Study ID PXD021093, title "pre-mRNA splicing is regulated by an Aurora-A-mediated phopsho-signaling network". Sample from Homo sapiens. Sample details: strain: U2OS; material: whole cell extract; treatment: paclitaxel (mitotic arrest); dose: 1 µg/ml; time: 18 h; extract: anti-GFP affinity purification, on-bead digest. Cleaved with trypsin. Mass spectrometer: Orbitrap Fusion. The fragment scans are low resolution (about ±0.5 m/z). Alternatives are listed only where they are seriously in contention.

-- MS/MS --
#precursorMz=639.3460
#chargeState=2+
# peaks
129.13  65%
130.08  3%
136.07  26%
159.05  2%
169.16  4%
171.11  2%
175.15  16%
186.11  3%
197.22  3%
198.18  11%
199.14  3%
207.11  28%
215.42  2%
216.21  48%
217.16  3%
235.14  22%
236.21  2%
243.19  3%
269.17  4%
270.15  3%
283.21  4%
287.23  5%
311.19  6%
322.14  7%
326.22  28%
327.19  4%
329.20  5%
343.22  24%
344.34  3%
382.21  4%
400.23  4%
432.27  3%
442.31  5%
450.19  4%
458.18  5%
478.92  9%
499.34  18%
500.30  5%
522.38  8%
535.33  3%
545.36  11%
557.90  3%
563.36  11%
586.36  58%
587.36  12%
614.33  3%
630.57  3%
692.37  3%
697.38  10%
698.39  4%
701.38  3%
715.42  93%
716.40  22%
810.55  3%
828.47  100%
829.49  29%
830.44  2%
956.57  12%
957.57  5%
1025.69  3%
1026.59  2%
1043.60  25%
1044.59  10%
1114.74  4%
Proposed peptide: KLSEQELQFR
ID confidence: moderate
Other candidates: KSLEQELQFR, very weak
These differ by one swap of neighbours.
Peak labels (first sequence): y1 (175.15) | y2 (322.14) | y3 (450.19) | y4 (563.36) | y5 (692.37) | b3 (329.20) | b4 (458.18) | b5 (586.36) | b6 (715.42) | b7 (828.47) | b8 (956.57) | b8²⁺ (478.92) | y3-H2O (432.27) | y4-H2O (545.36) | b3-H2O (311.19) | b6-H2O (697.38) | b7-H2O (810.55) | prec-H2O²⁺ (630.57) | b5 isotope (587.36) | b6 isotope (716.40) | b7 isotope (829.49) | b8 isotope (957.57)